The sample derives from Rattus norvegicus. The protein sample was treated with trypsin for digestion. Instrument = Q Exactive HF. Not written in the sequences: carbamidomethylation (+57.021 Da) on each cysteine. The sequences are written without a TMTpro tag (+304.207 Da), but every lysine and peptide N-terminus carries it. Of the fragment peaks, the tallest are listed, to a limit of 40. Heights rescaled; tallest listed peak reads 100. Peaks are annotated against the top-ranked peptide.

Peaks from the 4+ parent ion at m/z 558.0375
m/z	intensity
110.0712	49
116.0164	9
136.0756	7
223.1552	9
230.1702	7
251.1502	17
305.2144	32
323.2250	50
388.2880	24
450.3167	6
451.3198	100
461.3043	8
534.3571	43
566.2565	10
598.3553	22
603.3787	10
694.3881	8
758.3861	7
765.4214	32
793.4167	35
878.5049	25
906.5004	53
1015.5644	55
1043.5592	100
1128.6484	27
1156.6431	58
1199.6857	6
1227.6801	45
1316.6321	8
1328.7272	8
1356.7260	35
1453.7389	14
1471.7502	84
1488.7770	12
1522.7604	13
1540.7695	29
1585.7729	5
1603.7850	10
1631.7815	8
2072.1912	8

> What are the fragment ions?
y1+: 451.3198
y2+: 598.3553
y3+: 758.3861
b4+: 793.4167
b5+: 906.5004
b6+: 1043.5592
b7+: 1156.6431
b8+: 1227.6801
b9+: 1356.7260
b10+: 1471.7502
b11+: 1631.7815
y2-CH4SO+: 534.3571
y3-CH4SO+: 694.3881
b10-H2O+: 1453.7389
a4+: 765.4214
a5+: 878.5049
a6+: 1015.5644
a7+: 1128.6484
a8+: 1199.6857
a9+: 1328.7272
a11+: 1603.7850
int. HL-CO: 223.1552
int. HL: 251.1502
immonium H: 110.0712
immonium Y: 136.0756
intact tag: 305.2144

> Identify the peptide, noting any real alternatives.
YSTHLHLAEDCM[+15.9949]K
Match confidence: almost certain, 99%

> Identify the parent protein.
Syntaxin-binding protein 1 (Stxbp1, P61765), residues 344 to 356.

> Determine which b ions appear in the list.
b4, b5, b6, b7, b8, b9, b10 and b11.

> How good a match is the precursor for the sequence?
The error is -0.3 ppm relative to the theoretical m/z of 558.0377.

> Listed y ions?
y1, y2 and y3.